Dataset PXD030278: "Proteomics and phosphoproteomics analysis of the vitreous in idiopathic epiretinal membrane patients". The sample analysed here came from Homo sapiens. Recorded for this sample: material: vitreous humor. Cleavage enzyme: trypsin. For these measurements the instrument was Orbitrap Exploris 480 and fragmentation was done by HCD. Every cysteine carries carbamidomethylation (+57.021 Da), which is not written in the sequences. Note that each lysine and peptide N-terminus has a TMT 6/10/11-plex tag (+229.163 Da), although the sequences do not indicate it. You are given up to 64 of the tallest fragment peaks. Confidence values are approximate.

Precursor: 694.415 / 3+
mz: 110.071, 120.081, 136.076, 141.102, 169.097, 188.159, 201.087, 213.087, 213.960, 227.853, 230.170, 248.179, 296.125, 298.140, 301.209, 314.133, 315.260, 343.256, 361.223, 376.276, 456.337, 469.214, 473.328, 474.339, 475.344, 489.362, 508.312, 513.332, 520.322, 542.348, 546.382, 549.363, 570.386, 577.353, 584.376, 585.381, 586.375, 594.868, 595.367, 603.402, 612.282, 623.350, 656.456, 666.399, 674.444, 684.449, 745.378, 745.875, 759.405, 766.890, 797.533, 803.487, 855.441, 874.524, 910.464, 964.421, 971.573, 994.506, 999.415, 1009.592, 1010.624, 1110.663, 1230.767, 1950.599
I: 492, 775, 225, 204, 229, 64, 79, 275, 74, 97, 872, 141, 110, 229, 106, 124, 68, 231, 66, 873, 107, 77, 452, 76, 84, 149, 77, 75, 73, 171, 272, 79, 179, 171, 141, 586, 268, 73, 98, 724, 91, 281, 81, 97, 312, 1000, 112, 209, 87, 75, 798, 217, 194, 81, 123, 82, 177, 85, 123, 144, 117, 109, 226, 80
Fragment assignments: b4 (684.449), y1 (376.276), intact tag (230.170), b5 (797.533), y4 (603.402), b3 (585.381), y5 (674.444), internal-PD (213.087), y3 (546.382), y4-NH3 (586.375), b1 (343.256), internal-PAE (298.140), internal-PA (169.097), y6 (803.487), internal-PA-CO (141.102), y8 (971.573), y2 (489.362), internal-PDT (314.133), internal-PDT-H2O (296.125), b8 (1110.663), b2 (456.337), a4 (656.456), y7 (874.524), internal-AE (201.087), a1 (315.260)
Putative peptide: IIEVIPDTPAEAGGLK
Probability: 0.99
Mods: only the fixed ones | Calculated mass: 2080.2186 Da | Explained intensity: 58% | Cleavages seen: 13 of 15 | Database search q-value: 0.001 | Protein: Serine protease HTRA1 (HTRA1, Q92743) | Protein positions: 414-429 | Species: Homo sapiens | Cleavage: one end was not made by the enzyme